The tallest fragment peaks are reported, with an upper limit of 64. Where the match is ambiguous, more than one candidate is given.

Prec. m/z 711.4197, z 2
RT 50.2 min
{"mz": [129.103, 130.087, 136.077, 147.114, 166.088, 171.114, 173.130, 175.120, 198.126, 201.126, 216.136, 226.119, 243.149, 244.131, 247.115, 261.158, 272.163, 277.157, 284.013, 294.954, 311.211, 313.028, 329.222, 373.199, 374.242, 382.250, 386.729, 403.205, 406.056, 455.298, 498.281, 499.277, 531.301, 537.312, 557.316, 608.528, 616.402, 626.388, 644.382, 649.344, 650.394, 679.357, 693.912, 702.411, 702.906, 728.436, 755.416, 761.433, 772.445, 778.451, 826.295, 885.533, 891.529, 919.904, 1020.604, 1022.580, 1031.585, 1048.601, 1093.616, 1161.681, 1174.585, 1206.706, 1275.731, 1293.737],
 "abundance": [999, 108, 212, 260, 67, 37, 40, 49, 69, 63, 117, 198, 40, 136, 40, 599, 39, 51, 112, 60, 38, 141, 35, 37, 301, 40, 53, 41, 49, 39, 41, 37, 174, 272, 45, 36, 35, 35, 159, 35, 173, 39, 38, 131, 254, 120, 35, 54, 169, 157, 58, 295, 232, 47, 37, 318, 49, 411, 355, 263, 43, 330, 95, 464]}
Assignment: KSLAMLQLYINK 99%
Mods: none; Formula: C65H112N16O17S; Error: +9.6 ppm; Intensity explained: 84%; Cleavages seen: 11 of 11; Protein: Glomulin (GLMN, Q92990); Precursor neutral mass: 1420.825 Da
Peaks accounted for: y1-H2O at 129.103; y2 at 261.158; y11 at 1293.737; b9 at 1048.601; y9 at 1093.616; y10 at 1206.706; y8 at 1022.580; y3 at 374.242; b8 at 885.533; y4 at 537.312; b10 at 1161.681; y1 at 147.114; prec-NH3²⁺ at 702.906; y7 at 891.529; imm. Y at 136.077; b5 at 531.301; y5 at 650.394; b7 at 772.445; b6 at 644.382; y6 at 778.451; y2-NH3 at 244.131; prec-H2O²⁺ at 702.411; b2 at 216.136; y1-NH3 at 130.087; b11 at 1275.731; b2-H2O at 198.126; SL internal at 201.126; y6-NH3 at 761.433; b7²⁺ at 386.729; LY internal at 277.157; SLAM internal at 403.205; y2-H2O at 243.149; SL-CO internal at 173.130; b4-H2O at 382.250; SLA internal at 272.163; b3-H2O at 311.211; a9 at 1020.604; b7-NH3 at 755.416; b3 at 329.222

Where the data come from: This sample is of Homo sapiens origin. Digestion: trypsin. For these spectra the fragmentation method was HCD.